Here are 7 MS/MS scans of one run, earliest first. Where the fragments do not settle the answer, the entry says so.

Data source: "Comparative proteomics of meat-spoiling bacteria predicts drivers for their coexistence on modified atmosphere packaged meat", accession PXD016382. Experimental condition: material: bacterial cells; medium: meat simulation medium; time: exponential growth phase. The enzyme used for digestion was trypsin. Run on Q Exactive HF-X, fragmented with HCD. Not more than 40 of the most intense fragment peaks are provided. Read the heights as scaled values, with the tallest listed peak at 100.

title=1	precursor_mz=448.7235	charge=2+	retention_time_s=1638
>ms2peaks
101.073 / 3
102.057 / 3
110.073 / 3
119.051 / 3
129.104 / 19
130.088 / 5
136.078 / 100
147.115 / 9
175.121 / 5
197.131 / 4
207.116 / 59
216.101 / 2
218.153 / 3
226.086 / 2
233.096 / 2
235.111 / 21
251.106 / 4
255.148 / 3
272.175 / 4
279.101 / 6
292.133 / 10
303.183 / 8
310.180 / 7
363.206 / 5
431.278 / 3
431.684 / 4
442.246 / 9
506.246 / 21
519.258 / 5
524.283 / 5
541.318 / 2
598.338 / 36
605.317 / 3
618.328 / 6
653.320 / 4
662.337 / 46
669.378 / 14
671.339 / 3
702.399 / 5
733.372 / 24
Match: YAGVSM[+15.9949]PR
Reliability: high
Competing matches: none close
Assigned peaks:
175.121	y1
272.175	y2
506.246	y4
605.317	y5
662.337	y6
733.372	y7
235.111	b2
292.133	b3
255.148	y2-NH3
442.246	y4-CH4SO
541.318	y5-CH4SO
598.338	y6-CH4SO
669.378	y7-CH4SO
207.116	a2
136.078	imm. Y

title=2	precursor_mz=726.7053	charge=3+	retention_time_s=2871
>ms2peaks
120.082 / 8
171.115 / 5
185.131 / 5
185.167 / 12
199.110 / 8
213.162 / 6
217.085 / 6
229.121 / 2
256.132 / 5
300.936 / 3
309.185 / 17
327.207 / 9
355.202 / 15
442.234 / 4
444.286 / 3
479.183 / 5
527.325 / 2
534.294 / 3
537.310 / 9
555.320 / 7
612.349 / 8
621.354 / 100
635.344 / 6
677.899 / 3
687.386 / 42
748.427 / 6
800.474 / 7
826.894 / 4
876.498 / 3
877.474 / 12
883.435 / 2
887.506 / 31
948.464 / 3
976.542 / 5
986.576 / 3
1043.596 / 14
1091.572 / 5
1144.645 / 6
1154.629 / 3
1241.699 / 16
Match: LAVELSDVSSESEALSEEKR
Reliability: low
Competing matches: none close
Assigned peaks:
826.894	y15++
883.435	y16++
185.131	b2

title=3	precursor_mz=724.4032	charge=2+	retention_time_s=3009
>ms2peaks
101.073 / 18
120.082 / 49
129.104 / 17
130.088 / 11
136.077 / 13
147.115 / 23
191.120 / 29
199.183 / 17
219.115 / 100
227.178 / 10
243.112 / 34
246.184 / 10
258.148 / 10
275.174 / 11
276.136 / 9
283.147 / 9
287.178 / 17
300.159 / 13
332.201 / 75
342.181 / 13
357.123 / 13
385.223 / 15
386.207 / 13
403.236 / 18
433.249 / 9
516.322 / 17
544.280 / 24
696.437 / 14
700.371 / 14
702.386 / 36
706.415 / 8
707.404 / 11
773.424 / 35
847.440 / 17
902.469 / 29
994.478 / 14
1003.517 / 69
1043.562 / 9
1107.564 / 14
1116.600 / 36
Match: FAILTEAGEIQQK
Reliability: high
Competing matches: none close
Assigned peaks:
147.115	y1
275.174	y2
403.236	y3
516.322	y4
702.386	y6
773.424	y7
902.469	y8
1003.517	y9
1116.600	y10
219.115	b2
332.201	b3
129.104	y1-H2O
130.088	y1-NH3
258.148	y2-NH3
385.223	y3-H2O
386.207	y3-NH3
191.120	a2
199.183	internal-IL-CO
227.178	internal-IL
300.159	internal-GEI
101.073	imm. Q
120.082	imm. F
Apparently also in the isolation window: GGQVLM[+15.9949]FGVGGPDAK (2+, m/z 724.87): b3 243.112, b4 342.181, y6 544.280, y8 700.371, y9 847.440, y10 994.478, y11 1107.564

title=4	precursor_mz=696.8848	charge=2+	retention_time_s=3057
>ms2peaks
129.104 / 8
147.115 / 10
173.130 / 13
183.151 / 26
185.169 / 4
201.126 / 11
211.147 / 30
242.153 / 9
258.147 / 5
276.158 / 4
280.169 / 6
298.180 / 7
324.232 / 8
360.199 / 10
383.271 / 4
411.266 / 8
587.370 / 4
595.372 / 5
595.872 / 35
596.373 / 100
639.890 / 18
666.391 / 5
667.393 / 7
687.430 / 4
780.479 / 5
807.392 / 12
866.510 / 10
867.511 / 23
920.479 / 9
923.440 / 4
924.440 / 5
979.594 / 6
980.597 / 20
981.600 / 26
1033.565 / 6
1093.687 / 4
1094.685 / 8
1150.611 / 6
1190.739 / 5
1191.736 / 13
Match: LVM[+15.9949]LLTDSDTIR
Reliability: fairly high
Competing matches: none close
Assigned peaks:
807.392	y7
920.479	y8
1033.565	y9
360.199	b3

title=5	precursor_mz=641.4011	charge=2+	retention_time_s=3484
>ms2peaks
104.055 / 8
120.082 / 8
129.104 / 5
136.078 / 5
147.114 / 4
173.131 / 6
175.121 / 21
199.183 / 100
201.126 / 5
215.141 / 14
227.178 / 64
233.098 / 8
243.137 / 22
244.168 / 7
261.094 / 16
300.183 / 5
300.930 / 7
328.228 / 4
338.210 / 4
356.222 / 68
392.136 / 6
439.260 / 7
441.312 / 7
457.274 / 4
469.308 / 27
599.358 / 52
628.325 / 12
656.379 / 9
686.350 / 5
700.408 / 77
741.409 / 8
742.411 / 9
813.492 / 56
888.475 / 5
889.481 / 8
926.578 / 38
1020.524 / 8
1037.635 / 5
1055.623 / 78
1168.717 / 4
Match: IIELITPIVDR
Reliability: high
Competing matches: none close
Assigned peaks:
175.121	y1
599.358	y5
300.183	y5++
700.408	y6
813.492	y7
926.578	y8
1055.623	y9
1168.717	y10
227.178	b2
356.222	b3
469.308	b4
338.210	b3-H2O
199.183	a2
328.228	a3
441.312	a4
215.141	internal-IT
243.137	internal-IE
457.274	internal-ELIT

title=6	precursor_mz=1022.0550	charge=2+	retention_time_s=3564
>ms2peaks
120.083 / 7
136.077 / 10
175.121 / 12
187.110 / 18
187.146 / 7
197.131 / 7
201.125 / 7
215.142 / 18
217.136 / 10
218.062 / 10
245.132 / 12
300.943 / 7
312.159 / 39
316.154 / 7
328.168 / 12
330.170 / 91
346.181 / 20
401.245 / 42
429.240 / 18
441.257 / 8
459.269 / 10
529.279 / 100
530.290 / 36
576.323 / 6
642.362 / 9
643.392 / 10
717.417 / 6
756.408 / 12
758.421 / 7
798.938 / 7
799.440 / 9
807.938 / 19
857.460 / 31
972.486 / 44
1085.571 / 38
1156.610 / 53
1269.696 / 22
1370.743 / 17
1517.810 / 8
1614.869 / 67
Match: LTDVPFTLAIDTNIPQER
Reliability: high
Competing matches: none close
Assigned peaks:
175.121	y1
529.279	y4
642.362	y5
756.408	y6
857.460	y7
972.486	y8
1085.571	y9
1156.610	y10
1269.696	y11
1370.743	y12
1517.810	y13
1614.869	y14
807.938	y14++
215.142	b2
330.170	b3
429.240	b4
798.938	y14-H2O++
197.131	b2-H2O
312.159	b3-H2O
187.146	a2
401.245	a4
217.136	internal-PF-CO
245.132	internal-PF
316.154	internal-TDV
328.168	internal-PFT-H2O
346.181	internal-PFT
459.269	internal-PFTL
643.392	internal-PFTLAI
120.083	imm. F
799.440	y14-H2O++ iso1

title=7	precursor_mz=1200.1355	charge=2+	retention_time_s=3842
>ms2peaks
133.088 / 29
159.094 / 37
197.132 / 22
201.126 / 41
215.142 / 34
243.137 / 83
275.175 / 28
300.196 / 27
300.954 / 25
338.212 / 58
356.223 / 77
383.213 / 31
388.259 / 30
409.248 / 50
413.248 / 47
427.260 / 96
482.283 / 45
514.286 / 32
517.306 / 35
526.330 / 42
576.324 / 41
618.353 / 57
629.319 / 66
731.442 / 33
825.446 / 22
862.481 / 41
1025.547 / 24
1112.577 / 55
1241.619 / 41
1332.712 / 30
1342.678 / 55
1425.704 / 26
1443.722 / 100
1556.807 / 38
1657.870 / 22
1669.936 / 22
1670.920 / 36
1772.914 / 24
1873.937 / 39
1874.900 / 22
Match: ELLAVTDTLTTESYMLTEIQK
Reliability: high
Competing matches: none close
Assigned peaks:
275.175	y2
388.259	y3
517.306	y4
618.353	y5
731.442	y6
862.481	y7
1025.547	y8
1112.577	y9
1241.619	y10
1342.678	y11
1443.722	y12
1556.807	y13
1657.870	y14
1873.937	y16
243.137	b2
356.223	b3
427.260	b4
526.330	b5
1425.704	y12-H2O
338.212	b3-H2O
409.248	b4-H2O
825.446	b8-H2O
215.142	a2
201.126	internal-VT